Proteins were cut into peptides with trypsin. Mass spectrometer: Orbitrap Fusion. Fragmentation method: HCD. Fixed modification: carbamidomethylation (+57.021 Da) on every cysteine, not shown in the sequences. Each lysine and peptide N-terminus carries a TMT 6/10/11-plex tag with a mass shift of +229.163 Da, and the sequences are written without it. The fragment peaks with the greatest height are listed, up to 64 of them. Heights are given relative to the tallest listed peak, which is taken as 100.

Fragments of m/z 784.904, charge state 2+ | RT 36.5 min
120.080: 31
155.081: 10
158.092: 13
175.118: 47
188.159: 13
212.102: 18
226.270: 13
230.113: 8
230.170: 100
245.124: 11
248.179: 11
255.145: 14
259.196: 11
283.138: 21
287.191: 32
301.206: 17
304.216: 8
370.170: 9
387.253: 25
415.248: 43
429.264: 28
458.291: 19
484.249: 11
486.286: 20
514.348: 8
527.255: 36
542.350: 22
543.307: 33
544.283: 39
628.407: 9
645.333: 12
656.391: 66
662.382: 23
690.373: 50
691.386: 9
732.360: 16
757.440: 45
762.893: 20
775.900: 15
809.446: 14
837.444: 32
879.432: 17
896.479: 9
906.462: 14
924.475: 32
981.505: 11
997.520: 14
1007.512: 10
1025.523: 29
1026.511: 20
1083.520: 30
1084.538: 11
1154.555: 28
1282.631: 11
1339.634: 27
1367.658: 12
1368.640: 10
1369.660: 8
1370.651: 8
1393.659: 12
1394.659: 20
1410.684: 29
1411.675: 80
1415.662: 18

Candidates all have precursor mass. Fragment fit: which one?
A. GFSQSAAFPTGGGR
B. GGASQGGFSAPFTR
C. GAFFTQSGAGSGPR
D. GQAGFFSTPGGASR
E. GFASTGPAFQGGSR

Choice D, GQAGFFSTPGGASR.

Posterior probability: 99%
Matched peaks: 120.080 = Imm-F; 155.081 = PG internal; 158.092 = y1-NH3; 175.118 = y1; 212.102 = PGG internal; 230.170 = tag ion; 245.124 = y2-NH3; 259.196 = a1; 283.138 = PGGA internal; 287.191 = b1; 370.170 = PGGAS internal; 387.253 = a2; 415.248 = b2; 458.291 = a3; 486.286 = b3; 527.255 = y6-NH3; 543.307 = b4; 544.283 = y6; 645.333 = y7; 662.382 = a5; 690.373 = b5; 732.360 = y8; 775.900 = precursor-H2O++; 809.446 = a6; 837.444 = b6; 879.432 = y9; 896.479 = a7; 906.462 = b7-H2O; 924.475 = b7; 1007.512 = b8-H2O; 1025.523 = b8; 1083.520 = y11; 1154.555 = y12